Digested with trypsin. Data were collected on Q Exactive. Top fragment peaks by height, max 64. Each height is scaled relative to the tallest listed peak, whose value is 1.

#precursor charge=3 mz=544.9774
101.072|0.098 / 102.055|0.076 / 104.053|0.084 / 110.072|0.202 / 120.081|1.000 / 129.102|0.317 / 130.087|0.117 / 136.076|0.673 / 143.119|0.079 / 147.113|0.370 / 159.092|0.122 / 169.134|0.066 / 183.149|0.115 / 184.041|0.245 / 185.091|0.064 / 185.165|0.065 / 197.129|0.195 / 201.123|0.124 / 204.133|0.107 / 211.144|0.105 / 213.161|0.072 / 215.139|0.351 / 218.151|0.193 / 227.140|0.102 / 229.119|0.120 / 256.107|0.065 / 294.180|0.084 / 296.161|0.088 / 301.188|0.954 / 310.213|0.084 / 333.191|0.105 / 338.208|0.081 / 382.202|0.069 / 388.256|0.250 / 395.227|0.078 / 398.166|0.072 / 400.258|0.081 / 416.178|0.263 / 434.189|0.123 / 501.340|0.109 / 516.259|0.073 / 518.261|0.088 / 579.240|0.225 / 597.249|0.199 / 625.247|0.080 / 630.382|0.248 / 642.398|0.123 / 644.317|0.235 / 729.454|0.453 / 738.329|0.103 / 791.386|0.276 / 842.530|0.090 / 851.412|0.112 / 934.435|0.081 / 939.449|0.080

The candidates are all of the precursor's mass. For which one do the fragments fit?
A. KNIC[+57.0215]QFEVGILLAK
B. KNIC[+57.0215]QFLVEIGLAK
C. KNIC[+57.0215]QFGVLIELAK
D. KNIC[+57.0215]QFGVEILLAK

B (KNIC[+57.0215]QFLVEIGLAK). Tally of matched b and y ions: 6 for A, 10 for B, 6 for C and 6 for D.

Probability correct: 0.99
Annotated peaks: 147.113 [y1], 218.151 [y2], 388.256 [y4], 501.340 [y5], 630.382 [y6], 729.454 [y7], 842.530 [y8], 516.259 [b4], 644.317 [b5], 791.386 [b6], 129.102 [y1-H2O], 130.087 [y1-NH3], 201.123 [y2-NH3], 101.072 [Imm-Q], 102.055 [Imm-E], 120.081 [Imm-F]